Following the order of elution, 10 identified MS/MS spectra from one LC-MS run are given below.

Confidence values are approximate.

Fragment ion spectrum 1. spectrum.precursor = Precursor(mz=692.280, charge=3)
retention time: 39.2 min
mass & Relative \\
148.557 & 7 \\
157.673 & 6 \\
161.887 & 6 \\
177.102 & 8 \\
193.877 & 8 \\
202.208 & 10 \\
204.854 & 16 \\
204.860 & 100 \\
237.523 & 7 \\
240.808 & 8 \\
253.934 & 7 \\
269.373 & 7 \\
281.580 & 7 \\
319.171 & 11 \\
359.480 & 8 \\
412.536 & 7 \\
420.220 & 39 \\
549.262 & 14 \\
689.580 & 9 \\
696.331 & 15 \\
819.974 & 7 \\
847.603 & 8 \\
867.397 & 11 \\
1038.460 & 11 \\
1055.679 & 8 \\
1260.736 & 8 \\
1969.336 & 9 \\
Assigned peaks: 319.171 (y3) | 420.220 (y4) | 549.262 (y5) | 696.331 (y6) | 867.397 (y9) | 1038.460 (y12)
Ranking: {"GAEEGDNNYSGGGGGGFETSGR": "90%"}
Modifications: none

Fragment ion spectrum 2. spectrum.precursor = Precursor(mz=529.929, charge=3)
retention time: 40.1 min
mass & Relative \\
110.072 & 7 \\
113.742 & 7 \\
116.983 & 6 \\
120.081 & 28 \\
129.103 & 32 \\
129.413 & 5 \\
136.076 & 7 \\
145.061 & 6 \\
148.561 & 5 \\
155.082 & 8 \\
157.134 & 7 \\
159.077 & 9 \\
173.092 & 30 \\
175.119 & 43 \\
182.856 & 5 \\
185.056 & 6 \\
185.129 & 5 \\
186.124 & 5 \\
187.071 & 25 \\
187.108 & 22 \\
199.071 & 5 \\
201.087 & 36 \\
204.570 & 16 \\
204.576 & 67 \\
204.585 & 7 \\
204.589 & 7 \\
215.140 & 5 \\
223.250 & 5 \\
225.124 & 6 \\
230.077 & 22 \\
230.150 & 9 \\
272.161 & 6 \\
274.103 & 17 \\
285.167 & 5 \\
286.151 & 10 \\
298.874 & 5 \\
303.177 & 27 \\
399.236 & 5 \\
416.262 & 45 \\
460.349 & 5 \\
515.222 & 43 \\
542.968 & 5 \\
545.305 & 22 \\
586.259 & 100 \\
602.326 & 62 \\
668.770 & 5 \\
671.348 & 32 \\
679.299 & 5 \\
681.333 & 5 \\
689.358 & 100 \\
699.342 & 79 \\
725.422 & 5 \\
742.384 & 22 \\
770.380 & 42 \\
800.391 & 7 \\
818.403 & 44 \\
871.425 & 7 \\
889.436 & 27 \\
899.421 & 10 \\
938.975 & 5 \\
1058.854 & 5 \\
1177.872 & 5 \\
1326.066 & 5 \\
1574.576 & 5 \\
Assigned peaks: 175.119 (y1) | 285.167 (y2-H2O) | 286.151 (b2) | 303.177 (y2) | 671.348 (y5-H2O) | 681.333 (b7-H2O) | 689.358 (y5) | 699.342 (b7) | 742.384 (a8) | 770.380 (b8) | 800.391 (y6-H2O) | 818.403 (y6) | 871.425 (y7-H2O) | 889.436 (y7) | 899.421 (b9)
Ranking: {"REAEAAAAEEEKQR": "90%"}
Modifications: none

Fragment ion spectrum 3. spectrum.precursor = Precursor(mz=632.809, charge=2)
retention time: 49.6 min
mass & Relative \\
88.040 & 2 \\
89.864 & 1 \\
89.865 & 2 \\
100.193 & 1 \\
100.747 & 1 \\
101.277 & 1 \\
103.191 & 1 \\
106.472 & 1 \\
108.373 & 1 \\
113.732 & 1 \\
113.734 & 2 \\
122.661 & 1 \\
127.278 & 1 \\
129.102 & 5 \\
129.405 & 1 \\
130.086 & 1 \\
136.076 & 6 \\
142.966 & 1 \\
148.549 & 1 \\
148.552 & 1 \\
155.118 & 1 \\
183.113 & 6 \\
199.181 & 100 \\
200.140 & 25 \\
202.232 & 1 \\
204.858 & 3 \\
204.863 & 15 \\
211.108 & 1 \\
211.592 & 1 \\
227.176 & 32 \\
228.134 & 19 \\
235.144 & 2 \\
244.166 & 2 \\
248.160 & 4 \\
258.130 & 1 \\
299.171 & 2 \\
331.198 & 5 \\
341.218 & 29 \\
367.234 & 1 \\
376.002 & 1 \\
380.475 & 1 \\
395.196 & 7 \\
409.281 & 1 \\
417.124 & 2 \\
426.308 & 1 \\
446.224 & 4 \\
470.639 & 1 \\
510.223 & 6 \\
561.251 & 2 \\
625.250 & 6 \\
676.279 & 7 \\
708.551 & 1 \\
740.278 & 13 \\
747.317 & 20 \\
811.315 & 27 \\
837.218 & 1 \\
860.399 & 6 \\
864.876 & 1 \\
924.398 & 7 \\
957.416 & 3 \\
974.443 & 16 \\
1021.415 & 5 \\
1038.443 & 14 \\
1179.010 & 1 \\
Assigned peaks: 88.040 (Imm-D) | 129.102 (y1-H2O) | 130.086 (y1-NH3) | 199.181 (a2) | 200.140 (int(IN-CO)) | 227.176 (b2) | 228.134 (int(IN)) | 248.160 (y2) | 299.171 (int(NLA)) | 331.198 (y3-CH4SO) | 341.218 (b3) | 395.196 (y3) | 417.124 (int(ADDD)) | 446.224 (y4-CH4SO) | 510.223 (y4) | 561.251 (y5-CH4SO) | 625.250 (y5) | 676.279 (y6-CH4SO) | 740.278 (y6) | 747.317 (y7-CH4SO) | 811.315 (y7) | 860.399 (y8-CH4SO) | 924.398 (y8) | 974.443 (y9-CH4SO) | 1021.415 (y9-NH3) | 1038.443 (y9)
Ranking: {"LINLADDDM[Oxidation]TK": "99%"}
Modifications: oxidation on M9

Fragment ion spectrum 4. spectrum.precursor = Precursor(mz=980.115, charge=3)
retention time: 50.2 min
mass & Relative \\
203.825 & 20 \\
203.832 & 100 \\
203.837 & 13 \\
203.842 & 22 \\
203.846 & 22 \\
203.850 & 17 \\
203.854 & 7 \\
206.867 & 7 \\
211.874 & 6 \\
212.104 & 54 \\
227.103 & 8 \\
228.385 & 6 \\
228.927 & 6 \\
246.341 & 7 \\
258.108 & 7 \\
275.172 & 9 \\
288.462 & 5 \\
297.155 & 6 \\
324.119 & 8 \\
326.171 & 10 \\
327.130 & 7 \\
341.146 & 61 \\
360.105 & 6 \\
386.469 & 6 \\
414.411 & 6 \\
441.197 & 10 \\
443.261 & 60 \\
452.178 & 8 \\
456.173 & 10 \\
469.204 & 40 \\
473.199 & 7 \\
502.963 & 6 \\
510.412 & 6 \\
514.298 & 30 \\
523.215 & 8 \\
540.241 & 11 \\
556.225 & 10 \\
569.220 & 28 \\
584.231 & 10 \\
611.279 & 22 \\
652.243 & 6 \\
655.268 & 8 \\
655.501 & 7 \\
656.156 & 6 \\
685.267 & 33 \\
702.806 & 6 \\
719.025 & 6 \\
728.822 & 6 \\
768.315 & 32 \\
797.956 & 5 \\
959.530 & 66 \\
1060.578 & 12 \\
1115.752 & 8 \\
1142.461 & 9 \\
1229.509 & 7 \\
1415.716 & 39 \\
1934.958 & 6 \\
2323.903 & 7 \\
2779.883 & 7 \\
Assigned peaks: 275.172 (y2) | 297.155 (int(PAQ)) | 326.171 (int(PVE)) | 327.130 (int(DPN)) | 341.146 (int(PNE)) | 360.105 (int(EDD)) | 441.197 (int(PVED)) | 443.261 (y4) | 456.173 (int(DPNE)) | 469.204 (int(PNEQ)) | 514.298 (y5) | 540.241 (int(PNEQA)) | 556.225 (int(PVEDD)) | 569.220 (b5) | 611.279 (int(PNEQAA)) | 685.267 (int(PVEDDE)) | 768.315 (b7) | 959.530 (y9) | 1060.578 (y10) | 1415.716 (y13)
Ranking: {"[Acetyl]-ADPNEQAAPVEDDEPEETPGYKAPAQK": "90%"}
Modifications: acetylation on the N-terminus

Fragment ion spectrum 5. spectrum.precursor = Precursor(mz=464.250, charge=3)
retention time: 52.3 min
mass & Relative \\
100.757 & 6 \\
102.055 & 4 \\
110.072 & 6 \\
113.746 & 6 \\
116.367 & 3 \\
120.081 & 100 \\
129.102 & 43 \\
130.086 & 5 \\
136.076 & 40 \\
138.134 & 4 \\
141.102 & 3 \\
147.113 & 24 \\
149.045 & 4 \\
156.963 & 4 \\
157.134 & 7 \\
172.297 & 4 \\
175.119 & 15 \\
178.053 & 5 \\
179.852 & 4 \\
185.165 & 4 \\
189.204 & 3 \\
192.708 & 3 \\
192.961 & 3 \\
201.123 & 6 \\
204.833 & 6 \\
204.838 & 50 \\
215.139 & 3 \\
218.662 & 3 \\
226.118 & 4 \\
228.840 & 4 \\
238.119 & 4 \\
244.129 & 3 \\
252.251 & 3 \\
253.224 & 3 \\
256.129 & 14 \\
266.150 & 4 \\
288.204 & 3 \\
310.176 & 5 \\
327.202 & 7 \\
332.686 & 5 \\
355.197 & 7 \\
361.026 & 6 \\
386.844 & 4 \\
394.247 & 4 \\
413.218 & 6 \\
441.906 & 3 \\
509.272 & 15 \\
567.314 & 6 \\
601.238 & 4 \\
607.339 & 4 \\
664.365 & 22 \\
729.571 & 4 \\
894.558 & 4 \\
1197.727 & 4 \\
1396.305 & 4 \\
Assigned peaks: 120.081 (Imm-F) | 129.102 (y1-H2O) | 130.086 (y1-NH3) | 136.076 (Imm-Y) | 147.113 (y1) | 226.118 (b2-H2O) | 238.119 (int(APS-H2O)) | 244.129 (b2) | 256.129 (int(APS)) | 266.150 (int(PPA)) | 310.176 (y2) | 332.686 (y6(2+)) | 355.197 (int(PSAV)) | 394.247 (int(KPPA)) | 413.218 (int(PPAF)) | 509.272 (b5) | 567.314 (y5) | 664.365 (y6)
Ranking: {"DKPPAFAPSAVYK": "99%"}
Modifications: none

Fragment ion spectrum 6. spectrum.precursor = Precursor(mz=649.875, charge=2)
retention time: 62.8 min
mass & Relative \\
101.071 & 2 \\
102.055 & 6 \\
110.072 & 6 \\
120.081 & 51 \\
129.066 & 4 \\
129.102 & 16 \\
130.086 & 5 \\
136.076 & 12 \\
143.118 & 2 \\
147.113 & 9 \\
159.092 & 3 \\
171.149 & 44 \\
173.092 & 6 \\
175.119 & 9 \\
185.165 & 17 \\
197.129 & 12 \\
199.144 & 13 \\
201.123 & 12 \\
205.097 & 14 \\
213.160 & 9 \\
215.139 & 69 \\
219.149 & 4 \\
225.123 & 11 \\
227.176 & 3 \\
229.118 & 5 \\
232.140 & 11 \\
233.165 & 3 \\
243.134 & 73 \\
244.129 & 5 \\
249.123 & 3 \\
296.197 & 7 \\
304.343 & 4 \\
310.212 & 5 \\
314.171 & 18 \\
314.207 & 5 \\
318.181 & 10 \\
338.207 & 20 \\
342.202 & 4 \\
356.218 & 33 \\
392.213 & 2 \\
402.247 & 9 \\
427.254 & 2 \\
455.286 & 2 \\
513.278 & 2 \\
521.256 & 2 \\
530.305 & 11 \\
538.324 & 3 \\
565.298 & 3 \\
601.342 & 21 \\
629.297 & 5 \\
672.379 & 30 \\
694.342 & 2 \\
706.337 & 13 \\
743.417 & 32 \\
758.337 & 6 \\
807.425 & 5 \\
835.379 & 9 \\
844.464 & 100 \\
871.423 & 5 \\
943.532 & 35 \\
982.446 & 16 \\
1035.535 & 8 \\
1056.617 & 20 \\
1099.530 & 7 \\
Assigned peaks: 101.071 (Imm-Q) | 102.055 (a1) | 173.092 (int(TA)) | 175.119 (y1) | 185.165 (int(LV-CO)) | 201.123 (int(VT)) | 213.160 (int(LV)) | 215.139 (a2) | 225.123 (b2-H2O) | 227.176 (int(IL)) | 232.140 (y2) | 243.134 (b2) | 244.129 (int(TAA)) | 296.197 (int(LVT-H2O)) | 314.207 (int(LVT)) | 338.207 (b3-H2O) | 356.218 (b3) | 402.247 (y4) | 455.286 (b4) | 513.278 (y5-NH3) | 530.305 (y5) | 538.324 (b5-H2O) | 601.342 (y6) | 672.379 (y7) | 743.417 (y8) | 844.464 (y9) | 943.532 (y10) | 1056.617 (y11)
Ranking: {"EILVTAAAQGIGR": "99%"}
Modifications: none
Looks chimeric with: VVDLIEYM[Oxidation]ATK (2+, m/z 649.34): 147.113 (y1) | 199.144 (b2) | 314.171 (b3) | 427.254 (b4) | 629.297 (y5) | 758.337 (y6) | 871.423 (y7) | 1099.530 (y9)

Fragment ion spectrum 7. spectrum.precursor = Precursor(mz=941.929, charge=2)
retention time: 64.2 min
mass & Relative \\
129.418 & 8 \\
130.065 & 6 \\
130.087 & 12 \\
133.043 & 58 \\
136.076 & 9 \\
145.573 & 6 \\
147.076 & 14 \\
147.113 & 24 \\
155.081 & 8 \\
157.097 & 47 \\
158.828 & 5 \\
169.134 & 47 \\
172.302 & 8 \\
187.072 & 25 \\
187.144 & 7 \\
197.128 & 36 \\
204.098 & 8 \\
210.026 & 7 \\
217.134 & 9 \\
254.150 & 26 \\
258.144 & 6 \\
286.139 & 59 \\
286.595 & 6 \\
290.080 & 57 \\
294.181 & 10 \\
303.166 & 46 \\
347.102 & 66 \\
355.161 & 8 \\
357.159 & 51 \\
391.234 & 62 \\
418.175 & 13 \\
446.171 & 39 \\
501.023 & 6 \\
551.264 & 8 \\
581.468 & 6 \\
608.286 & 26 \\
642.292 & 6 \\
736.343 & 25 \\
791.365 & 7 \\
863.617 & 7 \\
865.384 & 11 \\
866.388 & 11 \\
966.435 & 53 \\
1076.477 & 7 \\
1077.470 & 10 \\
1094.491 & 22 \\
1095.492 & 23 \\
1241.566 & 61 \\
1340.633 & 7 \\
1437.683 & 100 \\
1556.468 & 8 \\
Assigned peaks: 130.087 (y1-NH3) | 133.043 (Imm-C(cam)) | 147.113 (y1) | 157.097 (b2) | 169.134 (int(PV-CO)) | 187.072 (int(GE)) | 197.128 (int(PV)) | 258.144 (a3) | 286.139 (b3) | 290.080 (int(EC[Carbamidomethyl])) | 294.181 (y2) | 347.102 (int(GEC[Carbamidomethyl])) | 357.159 (int(C[Carbamidomethyl]PV)) | 391.234 (y3) | 418.175 (a4) | 446.171 (b4) | 551.264 (y4) | 608.286 (y5) | 642.292 (b6) | 736.343 (y6) | 865.384 (y7) | 866.388 (y7 iso1) | 966.435 (y8) | 1076.477 (y9-H2O) | 1077.470 (y9-NH3) | 1094.491 (y9) | 1095.492 (y9 iso1) | 1241.566 (y10) | 1340.633 (y11) | 1437.683 (y12)
Ranking: {"VGEC[Carbamidomethyl]PVFQTEQGC[Carbamidomethyl]PFK": "99%"}
Modifications: carbamidomethylation on C4 and carbamidomethylation on C13

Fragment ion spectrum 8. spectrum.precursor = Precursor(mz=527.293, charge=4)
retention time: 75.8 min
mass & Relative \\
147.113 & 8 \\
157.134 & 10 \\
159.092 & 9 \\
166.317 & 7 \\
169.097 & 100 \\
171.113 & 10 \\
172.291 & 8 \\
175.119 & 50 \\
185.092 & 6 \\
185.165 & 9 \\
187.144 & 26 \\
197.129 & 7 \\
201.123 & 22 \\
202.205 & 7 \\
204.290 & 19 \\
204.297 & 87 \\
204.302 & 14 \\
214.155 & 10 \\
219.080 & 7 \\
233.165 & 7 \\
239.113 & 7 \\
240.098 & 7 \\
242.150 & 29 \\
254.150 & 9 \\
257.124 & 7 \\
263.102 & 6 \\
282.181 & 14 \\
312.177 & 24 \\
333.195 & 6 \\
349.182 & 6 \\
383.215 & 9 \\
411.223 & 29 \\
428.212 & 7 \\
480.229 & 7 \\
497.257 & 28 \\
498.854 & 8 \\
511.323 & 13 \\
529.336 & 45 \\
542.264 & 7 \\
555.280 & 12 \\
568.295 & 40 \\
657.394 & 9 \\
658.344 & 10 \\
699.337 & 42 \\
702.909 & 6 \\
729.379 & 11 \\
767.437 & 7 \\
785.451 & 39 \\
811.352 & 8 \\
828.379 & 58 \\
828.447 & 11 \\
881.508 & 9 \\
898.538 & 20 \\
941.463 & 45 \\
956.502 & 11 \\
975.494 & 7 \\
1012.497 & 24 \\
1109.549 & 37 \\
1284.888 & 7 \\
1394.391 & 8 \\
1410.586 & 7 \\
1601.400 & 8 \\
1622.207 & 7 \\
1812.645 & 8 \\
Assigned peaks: 169.097 (int(PA)) | 175.119 (y1) | 197.129 (int(VP)) | 201.123 (int(IS)) | 214.155 (int(IQ-CO)) | 242.150 (int(IQ)) | 257.124 (int(QQ)) | 282.181 (int(PAL)) | 312.177 (y2) | 383.215 (y3) | 411.223 (int(PALE)) | 480.229 (y4-NH3) | 497.257 (y4) | 511.323 (b5-H2O) | 529.336 (b5) | 542.264 (int(PALEM)) | 555.280 (y10(2+)) | 568.295 (y5) | 657.394 (b6) | 699.337 (y6) | 767.437 (b7-H2O) | 785.451 (b7) | 811.352 (y7-NH3) | 828.379 (y7) | 881.508 (b8-NH3) | 898.538 (b8) | 941.463 (y8) | 1012.497 (y9) | 1109.549 (y10)
Ranking: {"KISSIQQIVPALEMANAHR": "99%"}
Modifications: none

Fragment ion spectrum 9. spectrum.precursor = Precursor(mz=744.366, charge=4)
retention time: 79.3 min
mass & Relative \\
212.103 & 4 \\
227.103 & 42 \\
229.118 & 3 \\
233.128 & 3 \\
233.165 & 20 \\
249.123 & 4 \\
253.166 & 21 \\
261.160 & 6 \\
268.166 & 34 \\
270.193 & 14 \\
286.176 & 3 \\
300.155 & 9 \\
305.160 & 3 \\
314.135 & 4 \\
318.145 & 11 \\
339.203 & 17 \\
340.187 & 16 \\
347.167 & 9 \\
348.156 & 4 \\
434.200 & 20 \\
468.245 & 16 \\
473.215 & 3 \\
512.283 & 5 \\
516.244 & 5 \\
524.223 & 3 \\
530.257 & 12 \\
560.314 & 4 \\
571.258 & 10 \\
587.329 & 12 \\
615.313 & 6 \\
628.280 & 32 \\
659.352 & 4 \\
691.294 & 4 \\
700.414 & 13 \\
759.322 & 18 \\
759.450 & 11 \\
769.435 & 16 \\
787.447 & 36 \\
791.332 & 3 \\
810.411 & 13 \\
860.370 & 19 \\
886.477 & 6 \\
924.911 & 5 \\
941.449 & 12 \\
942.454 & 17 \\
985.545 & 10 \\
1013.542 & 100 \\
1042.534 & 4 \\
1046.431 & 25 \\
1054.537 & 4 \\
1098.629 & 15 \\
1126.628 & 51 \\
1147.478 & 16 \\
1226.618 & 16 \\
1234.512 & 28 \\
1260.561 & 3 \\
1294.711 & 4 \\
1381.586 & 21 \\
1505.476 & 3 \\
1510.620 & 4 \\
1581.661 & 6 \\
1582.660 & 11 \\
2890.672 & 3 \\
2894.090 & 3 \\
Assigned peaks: 227.103 (int(PE)) | 253.166 (b2-NH3) | 268.166 (int(PAV)) | 270.193 (b2) | 300.155 (int(VAE)) | 314.135 (int(SPE)) | 318.145 (int(PGY)) | 339.203 (int(PAVA)) | 340.187 (int(PEL)) | 347.167 (y3) | 348.156 (int(AEF)) | 434.200 (y4) | 468.245 (int(PAVAE)) | 571.258 (y5) | 587.329 (b5) | 615.313 (int(PGYLSP)) | 628.280 (y6) | 691.294 (y13(2+)) | 700.414 (b6) | 759.322 (y7) | 759.450 (a7) | 769.435 (b7-H2O) | 787.447 (b7) | 791.332 (y15(2+)) | 860.370 (y8) | 924.911 (y18(2+)) | 985.545 (a9) | 1013.542 (b9) | 1046.431 (y10) | 1098.629 (a10) | 1126.628 (b10) | 1147.478 (y11) | 1234.512 (y12) | 1294.711 (b12) | 1381.586 (y13) | 1510.620 (y14) | 1581.661 (y15)
Ranking: {"IRPGYLSPELPAVAEFSTGETMGHSGDR": "99%"}
Modifications: none

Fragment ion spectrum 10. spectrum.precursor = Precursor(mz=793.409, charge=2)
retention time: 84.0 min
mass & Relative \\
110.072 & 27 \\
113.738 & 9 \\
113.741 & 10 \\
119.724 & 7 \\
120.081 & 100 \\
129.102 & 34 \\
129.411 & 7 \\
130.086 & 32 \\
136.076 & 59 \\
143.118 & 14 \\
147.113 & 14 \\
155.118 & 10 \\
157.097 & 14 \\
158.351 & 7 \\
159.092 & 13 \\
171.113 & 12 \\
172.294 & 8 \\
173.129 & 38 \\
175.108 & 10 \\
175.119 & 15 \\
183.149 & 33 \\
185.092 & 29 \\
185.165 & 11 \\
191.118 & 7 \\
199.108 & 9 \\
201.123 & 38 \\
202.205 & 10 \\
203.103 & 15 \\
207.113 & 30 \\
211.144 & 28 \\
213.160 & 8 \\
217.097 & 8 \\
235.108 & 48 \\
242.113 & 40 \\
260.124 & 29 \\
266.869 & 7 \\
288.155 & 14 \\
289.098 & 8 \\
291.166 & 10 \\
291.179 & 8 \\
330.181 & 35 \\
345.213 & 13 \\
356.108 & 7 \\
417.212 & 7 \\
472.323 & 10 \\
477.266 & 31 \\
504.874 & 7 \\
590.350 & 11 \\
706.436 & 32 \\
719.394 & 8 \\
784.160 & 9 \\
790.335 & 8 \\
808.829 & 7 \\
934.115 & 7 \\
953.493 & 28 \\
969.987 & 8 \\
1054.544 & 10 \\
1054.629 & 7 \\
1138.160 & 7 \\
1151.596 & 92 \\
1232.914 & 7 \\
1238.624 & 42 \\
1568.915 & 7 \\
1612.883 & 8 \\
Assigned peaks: 120.081 (Imm-F) | 129.102 (y1-H2O) | 130.086 (y1-NH3) | 147.113 (y1) | 157.097 (int(VG)) | 171.113 (int(PT-CO)) | 173.129 (int(SI-CO)) | 185.092 (int(SP)) | 199.108 (int(PT)) | 201.123 (int(SI)) | 207.113 (a2) | 217.097 (b2-H2O) | 235.108 (b2) | 288.155 (int(SIS)) | 291.166 (y3) | 330.181 (b3-H2O) | 417.212 (b4-H2O) | 477.266 (y5) | 590.350 (y6) | 719.394 (y7) | 953.493 (y9) | 1054.544 (y10) | 1151.596 (y11) | 1238.624 (y12)
Ranking: {"FSISPTSFELSVGSK": "99%"}
Modifications: none
Looks chimeric with: TTGIVMDSGDGVSHTVPIYEGYALPHAILR (4+, m/z 793.16): 175.119 (y1) | 203.103 (b2) | 260.124 (b3) | 472.323 (y4) | 706.436 (y6) | 1612.883 (y14)

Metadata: The sample was digested using trypsin. The spectra were recorded on Q Exactive.